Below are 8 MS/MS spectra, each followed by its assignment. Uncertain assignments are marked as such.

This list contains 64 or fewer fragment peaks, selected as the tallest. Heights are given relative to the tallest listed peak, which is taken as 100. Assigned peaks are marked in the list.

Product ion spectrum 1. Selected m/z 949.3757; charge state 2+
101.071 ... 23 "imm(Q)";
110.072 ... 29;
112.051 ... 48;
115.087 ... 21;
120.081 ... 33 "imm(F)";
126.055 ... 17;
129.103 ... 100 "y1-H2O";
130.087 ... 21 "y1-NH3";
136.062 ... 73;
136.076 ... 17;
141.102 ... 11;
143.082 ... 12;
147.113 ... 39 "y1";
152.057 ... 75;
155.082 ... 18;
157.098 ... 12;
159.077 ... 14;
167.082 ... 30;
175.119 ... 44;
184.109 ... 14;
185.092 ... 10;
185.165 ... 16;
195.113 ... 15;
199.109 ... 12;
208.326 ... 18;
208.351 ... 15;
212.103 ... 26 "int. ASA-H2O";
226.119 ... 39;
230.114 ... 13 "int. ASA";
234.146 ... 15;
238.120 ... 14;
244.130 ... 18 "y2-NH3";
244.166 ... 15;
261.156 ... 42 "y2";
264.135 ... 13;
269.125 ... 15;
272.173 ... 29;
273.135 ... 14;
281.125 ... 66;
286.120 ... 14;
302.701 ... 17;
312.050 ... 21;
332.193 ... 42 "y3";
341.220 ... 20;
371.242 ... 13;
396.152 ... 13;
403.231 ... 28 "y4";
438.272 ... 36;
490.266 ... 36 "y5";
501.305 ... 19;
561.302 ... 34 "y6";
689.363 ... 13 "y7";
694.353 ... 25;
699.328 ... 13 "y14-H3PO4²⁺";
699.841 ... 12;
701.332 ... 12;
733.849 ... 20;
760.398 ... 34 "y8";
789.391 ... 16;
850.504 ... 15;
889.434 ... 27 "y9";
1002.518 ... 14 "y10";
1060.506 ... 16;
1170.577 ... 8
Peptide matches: {"FSS[Phospho]PNS[Phospho]DLEAQASAANK as its M+1 isotope": "low, 60%", "FS[Phospho]S[Phospho]PNSDLEAQASAANK as its M+1 isotope": "very low, 20%", "FS[Phospho]SPNS[Phospho]DLEAQASAANK as its M+1 isotope": "very low, 20%"}
The site of the modification is ambiguous.
Protein's organism: Neurospora crassa

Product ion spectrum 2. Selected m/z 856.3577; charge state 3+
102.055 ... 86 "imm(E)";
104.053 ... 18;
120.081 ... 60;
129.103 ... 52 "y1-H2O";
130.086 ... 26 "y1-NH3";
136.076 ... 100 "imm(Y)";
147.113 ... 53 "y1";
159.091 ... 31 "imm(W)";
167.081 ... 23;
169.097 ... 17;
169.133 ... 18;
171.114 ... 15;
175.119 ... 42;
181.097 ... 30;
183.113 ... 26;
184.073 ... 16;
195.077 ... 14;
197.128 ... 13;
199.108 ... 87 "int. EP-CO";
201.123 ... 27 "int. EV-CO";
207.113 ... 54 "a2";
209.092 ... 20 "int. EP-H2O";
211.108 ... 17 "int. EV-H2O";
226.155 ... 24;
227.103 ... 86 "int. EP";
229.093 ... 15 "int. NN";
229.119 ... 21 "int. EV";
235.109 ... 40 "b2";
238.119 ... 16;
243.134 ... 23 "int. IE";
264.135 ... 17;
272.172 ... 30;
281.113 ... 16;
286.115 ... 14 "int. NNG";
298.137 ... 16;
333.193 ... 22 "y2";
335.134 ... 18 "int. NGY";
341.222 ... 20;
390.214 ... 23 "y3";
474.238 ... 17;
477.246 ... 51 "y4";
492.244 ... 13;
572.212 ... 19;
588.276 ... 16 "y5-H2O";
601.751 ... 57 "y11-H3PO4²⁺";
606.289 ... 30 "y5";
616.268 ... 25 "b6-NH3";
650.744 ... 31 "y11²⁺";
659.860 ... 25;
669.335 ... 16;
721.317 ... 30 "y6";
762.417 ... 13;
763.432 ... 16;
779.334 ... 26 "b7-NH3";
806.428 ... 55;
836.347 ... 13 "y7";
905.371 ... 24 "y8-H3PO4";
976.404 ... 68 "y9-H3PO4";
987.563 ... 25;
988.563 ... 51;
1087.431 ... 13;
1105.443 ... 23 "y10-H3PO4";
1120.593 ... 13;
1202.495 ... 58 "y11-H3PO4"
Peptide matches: {"AYINNGYIEVEPEAS[Phospho]DDESGWK as its M+1 isotope": "low, 50%", "AYINN[Deamidated]GYIEVEPEAS[Phospho]DDESGWK": "low, 40%", "AYIN[Deamidated]NGYIEVEPEAS[Phospho]DDESGWK": "very low, 5%"}
The extra dalton could be deamidation or an isotope peak.
Protein's organism: Neurospora crassa

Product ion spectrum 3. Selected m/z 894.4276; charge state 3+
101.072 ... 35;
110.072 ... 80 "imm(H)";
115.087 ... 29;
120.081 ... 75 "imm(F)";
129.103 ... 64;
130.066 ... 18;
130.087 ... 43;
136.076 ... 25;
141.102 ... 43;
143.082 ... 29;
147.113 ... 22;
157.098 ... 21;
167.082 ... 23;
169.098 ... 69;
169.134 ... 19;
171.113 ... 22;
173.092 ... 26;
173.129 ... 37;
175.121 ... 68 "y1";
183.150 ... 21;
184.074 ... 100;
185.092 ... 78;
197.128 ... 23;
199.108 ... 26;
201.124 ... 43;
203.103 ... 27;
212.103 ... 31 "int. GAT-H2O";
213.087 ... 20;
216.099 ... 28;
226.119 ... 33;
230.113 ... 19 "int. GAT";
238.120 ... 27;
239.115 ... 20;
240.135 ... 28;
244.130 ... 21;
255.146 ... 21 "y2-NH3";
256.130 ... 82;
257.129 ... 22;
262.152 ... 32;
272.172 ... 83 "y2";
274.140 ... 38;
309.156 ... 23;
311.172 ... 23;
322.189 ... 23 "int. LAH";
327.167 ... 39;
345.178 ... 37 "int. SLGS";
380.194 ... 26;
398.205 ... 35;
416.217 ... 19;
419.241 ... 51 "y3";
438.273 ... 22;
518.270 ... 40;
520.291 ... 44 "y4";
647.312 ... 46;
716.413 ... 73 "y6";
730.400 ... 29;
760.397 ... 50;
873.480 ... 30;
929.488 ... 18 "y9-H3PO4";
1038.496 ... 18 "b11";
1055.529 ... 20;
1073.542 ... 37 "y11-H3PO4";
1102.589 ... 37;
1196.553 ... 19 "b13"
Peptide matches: {"GSDGATLAHDLSALSLGSGSS[Phospho]PVTFPR as its M+1 isotope": "medium, 70%", "GSDGATLAHDLSALSLGSGS[Phospho]SPVTFPR as its M+1 isotope": "very low, 15%"}
The site of the modification is ambiguous.
Protein's organism: Neurospora crassa

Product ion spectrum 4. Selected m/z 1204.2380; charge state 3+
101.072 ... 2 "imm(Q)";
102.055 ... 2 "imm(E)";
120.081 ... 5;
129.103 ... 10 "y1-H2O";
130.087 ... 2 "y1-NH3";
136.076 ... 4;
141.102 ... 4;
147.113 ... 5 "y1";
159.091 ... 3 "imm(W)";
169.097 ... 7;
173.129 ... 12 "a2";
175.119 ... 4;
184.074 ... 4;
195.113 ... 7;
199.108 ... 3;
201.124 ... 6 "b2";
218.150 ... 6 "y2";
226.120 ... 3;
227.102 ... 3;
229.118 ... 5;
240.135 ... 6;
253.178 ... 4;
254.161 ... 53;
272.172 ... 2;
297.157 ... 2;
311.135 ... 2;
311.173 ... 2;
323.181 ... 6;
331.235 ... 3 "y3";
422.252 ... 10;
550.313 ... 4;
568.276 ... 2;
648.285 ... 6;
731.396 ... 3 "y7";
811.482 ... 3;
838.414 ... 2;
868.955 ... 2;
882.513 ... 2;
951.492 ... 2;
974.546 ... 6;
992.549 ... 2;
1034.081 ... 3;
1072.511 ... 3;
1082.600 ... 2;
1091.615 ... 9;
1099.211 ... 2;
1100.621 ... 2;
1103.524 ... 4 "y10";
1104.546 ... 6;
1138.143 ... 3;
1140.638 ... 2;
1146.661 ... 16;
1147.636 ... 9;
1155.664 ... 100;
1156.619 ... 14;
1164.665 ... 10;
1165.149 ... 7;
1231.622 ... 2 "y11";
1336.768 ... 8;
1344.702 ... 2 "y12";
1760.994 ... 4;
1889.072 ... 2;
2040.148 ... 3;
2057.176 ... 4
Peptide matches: {"SIPS[Phospho]GSEKQAALSWGATEGQAELKDEQAAEEIAK as its M+1 isotope": "very low, 15%", "SIPSGSEKQAALS[Phospho]WGATEGQAELKDEQAAEEIAK as its M+1 isotope": "very low, 15%", "SIPSGS[Phospho]EKQAALSWGATEGQAELKDEQAAEEIAK as its M+1 isotope": "very low, 15%", "SIPSGSEKQAALSWGAT[Phospho]EGQAELKDEQAAEEIAK as its M+1 isotope": "very low, 5%"}
The site of the modification is ambiguous.

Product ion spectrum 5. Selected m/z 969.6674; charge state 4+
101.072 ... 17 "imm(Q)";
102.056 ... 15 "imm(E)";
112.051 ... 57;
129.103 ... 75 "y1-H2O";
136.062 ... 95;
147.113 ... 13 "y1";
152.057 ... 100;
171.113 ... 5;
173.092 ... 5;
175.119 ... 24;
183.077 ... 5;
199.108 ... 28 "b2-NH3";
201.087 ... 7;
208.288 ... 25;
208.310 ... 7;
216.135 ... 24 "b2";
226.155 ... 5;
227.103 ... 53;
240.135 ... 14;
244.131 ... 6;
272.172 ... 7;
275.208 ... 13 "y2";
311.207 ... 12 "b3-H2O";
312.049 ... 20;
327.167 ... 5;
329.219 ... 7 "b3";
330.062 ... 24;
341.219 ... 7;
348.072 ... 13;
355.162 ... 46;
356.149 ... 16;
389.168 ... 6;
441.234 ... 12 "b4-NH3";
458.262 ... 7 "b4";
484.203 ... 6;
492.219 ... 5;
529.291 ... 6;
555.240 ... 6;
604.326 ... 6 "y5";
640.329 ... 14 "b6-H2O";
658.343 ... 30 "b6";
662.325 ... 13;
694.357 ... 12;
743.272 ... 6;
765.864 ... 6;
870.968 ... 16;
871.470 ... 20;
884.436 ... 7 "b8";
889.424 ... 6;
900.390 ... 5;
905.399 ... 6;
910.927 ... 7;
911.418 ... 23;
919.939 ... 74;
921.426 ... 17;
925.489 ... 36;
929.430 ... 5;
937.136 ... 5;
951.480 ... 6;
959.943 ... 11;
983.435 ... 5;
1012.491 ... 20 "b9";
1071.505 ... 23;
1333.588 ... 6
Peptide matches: {"SKLEAEPEQPEEEEEKPEQEAAVAS[Phospho]ES[Phospho]EAEEKK as its M+2 isotope": "fairly high, 90%"}
PTMs: phosphorylation on S25 and phosphorylation on S27 | Calculated monoisotopic mass: 3872.6290 Da | Cleavages seen: 9 of 32 | Protein's organism: Neurospora crassa

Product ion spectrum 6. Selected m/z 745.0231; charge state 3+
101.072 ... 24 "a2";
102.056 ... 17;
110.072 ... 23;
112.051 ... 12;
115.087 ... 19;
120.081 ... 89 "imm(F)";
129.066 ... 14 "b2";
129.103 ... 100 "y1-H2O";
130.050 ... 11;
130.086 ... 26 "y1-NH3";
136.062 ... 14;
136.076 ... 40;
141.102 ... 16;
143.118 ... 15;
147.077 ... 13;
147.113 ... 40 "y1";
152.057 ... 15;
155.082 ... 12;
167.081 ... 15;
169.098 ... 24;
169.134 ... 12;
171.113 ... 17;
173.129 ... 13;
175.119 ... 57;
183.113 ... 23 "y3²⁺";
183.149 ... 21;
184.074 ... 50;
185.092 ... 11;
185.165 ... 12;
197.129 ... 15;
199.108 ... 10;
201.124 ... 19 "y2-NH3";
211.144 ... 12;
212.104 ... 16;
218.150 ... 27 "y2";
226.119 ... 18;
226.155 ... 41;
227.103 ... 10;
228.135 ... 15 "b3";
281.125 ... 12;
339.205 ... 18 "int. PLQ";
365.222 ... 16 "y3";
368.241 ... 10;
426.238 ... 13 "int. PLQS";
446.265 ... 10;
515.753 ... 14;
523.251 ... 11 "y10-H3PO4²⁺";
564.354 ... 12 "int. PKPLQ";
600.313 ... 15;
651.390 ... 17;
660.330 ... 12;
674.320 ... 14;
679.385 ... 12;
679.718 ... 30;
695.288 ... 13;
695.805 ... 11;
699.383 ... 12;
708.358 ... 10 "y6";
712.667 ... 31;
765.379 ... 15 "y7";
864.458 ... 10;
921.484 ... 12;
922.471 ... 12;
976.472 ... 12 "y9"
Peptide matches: {"GAVPKPLQSPDS[Phospho]PNGDDLFAK": "medium, 65%", "GAVPKPLQS[Phospho]PDSPNGDDLFAK": "very low, 25%"}
The site of the modification is ambiguous.
Protein's organism: Neurospora crassa

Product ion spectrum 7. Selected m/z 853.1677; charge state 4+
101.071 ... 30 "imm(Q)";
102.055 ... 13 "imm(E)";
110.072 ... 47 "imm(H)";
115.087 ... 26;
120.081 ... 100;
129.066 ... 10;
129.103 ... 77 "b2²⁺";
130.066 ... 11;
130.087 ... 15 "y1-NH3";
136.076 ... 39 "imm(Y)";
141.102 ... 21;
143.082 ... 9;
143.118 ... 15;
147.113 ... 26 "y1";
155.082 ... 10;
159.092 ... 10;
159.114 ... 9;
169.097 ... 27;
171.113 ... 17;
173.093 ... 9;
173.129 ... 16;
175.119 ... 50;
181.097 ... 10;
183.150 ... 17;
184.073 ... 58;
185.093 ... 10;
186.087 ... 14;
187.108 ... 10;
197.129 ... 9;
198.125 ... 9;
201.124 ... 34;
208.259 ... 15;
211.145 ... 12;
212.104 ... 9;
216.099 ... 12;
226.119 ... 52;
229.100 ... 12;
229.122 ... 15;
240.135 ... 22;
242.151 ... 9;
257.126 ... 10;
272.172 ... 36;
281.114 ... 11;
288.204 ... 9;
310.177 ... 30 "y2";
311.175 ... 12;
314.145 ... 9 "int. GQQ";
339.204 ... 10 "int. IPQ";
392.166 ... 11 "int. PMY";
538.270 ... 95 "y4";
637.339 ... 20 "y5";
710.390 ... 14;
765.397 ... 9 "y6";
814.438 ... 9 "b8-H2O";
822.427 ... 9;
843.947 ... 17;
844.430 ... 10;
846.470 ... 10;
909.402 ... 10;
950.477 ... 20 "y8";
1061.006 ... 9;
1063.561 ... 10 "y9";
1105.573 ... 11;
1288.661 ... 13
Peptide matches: {"KKASTTSQLS[Phospho]VDLEDEHGIPQIGQQVPMYK as its M+2 isotope": "very low, 20%", "KKAS[Phospho]TTSQLSVDLEDEHGIPQIGQQVPMYK as its M+2 isotope": "very low, 20%", "KKASTTS[Phospho]QLSVDLEDEHGIPQIGQQVPMYK as its M+2 isotope": "very low, 20%", "KKAST[Phospho]TSQLSVDLEDEHGIPQIGQQVPMYK as its M+2 isotope": "very low, 10%"}
The site of the modification is ambiguous.

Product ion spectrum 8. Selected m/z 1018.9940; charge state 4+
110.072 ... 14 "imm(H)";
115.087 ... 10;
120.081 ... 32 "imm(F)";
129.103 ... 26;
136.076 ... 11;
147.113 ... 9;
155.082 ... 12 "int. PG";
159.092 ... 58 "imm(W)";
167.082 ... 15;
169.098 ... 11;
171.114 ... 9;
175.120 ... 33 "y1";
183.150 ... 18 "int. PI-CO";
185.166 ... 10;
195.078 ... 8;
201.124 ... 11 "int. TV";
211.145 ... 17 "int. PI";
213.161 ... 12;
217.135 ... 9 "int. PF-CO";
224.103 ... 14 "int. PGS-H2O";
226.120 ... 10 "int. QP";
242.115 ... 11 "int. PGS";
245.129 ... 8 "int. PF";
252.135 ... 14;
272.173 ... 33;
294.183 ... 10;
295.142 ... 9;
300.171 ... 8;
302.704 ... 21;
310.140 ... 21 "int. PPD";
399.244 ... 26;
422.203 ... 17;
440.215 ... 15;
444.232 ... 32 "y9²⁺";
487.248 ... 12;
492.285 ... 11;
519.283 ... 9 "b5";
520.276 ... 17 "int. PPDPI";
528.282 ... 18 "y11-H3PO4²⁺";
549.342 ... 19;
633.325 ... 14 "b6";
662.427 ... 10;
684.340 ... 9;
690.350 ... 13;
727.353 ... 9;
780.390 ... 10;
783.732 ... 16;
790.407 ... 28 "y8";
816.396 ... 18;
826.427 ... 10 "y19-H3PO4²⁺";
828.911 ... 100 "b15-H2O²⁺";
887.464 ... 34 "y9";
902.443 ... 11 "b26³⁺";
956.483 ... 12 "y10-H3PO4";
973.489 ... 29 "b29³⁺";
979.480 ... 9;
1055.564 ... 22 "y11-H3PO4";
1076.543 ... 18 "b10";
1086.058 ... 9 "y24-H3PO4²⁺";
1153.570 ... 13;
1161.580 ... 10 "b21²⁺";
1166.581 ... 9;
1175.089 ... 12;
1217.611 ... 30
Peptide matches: {"AGRPHNPFAQPTVWDQPPDPIPGSAAGGVVS[Phospho]PPTGTASTR as its M+2 isotope": "fairly high, 90%"}
PTMs: phosphorylation on S31 | Calculated monoisotopic mass: 4069.9436 Da | Cleavages seen: 9 of 39 | Protein's organism: Neurospora crassa

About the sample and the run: The sample analysed here came from Neurospora crassa. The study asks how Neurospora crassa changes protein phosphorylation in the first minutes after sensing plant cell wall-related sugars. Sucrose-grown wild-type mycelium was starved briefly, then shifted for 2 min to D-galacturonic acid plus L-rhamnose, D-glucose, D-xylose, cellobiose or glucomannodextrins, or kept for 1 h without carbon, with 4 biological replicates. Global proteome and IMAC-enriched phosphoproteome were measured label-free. Proteins were proteolysed with trypsin. Acquired on Q Exactive.